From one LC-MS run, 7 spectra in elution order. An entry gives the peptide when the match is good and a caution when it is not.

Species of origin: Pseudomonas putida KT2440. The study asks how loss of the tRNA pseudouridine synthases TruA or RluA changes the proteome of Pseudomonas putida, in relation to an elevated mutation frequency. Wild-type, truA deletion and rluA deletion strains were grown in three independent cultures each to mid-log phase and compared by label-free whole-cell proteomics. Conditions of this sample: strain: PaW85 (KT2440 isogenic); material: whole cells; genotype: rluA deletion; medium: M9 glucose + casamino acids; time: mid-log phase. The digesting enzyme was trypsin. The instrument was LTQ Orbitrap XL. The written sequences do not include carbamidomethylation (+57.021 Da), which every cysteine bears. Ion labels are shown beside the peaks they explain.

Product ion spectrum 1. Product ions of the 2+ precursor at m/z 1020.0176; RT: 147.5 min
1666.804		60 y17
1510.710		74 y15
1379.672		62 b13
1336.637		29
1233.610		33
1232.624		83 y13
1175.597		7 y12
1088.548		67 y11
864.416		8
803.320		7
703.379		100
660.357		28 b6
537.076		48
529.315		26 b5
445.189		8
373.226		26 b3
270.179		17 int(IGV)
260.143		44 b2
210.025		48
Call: MKIGVMFGSPETTTGGNALK
Match confidence: highly likely
Elemental formula: C88H147N23O28S2
Bond coverage: 8 of 19
Organism: Pseudomonas putida

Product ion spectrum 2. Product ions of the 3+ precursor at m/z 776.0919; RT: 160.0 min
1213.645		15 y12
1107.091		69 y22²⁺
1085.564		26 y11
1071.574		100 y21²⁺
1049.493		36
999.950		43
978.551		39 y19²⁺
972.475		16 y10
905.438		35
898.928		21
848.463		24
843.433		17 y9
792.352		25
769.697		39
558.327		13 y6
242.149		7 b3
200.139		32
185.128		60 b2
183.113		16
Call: IAGETSNTLLLKLEGNNPAGSVK
Match confidence: more likely than not
Other possibilities: LAGETSNTLLLKLEGNNPAGSVK (less likely)

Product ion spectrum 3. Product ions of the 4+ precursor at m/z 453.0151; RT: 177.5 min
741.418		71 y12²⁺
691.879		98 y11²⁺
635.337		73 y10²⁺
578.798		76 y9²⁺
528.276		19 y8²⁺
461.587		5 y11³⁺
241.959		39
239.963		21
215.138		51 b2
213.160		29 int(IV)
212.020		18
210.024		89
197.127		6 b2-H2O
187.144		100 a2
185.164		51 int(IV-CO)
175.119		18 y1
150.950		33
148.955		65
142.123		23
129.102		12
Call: LTIVLITHEMDVIRR
Match confidence: almost certain
Elemental formula: C80H141N23O22S
Bond coverage: 7 of 14
Organism: Pseudomonas putida

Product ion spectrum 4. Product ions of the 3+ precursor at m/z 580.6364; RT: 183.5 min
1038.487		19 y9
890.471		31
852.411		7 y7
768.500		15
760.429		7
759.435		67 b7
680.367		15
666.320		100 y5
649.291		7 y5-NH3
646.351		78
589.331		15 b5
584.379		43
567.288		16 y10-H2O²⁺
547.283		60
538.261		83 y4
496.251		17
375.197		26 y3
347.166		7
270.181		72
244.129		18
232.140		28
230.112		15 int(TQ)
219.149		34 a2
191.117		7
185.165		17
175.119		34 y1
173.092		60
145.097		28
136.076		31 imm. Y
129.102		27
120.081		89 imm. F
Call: FVTQLIGESVQYAER
Match confidence: almost certain
Elemental formula: C78H122N20O25
Bond coverage: 8 of 14
Organism: Pseudomonas putida

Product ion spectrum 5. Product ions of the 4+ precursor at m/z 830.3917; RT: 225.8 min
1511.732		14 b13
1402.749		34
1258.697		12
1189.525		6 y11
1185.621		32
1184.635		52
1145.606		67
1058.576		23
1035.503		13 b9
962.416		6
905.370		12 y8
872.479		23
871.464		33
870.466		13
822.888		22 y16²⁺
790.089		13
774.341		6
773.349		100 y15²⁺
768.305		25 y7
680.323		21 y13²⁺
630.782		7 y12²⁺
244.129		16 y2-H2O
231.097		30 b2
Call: TELLDKGYDFTLDYVGEVAGNLHGGYNDDK
Match confidence: highly likely
Elemental formula: C147H216N36O52
Bond coverage: 10 of 29
Organism: Pseudomonas putida

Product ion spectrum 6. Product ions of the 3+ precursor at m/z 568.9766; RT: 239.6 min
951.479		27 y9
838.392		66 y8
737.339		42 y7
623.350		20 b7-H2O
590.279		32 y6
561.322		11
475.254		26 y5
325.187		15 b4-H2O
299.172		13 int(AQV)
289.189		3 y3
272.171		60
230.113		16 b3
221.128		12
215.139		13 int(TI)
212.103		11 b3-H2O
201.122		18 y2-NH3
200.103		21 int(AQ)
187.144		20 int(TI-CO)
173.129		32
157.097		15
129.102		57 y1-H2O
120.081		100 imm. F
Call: GATIAQVLLTFDGEAAK
Match confidence: highly likely
Elemental formula: C76H125N19O25
Bond coverage: 7 of 16
Organism: Pseudomonas putida

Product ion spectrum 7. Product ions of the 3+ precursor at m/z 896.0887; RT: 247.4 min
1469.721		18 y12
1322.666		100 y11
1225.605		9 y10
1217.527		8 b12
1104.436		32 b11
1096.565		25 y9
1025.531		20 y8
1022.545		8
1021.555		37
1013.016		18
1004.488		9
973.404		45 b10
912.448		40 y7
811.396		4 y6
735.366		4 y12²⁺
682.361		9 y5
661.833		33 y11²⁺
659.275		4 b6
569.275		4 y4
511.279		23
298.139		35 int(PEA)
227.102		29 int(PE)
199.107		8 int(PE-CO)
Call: AQACVEAGADMIFPEAITELQMYK
Match confidence: almost certain
Elemental formula: C117H184N28O38S3
Bond coverage: 12 of 23
Organism: Pseudomonas putida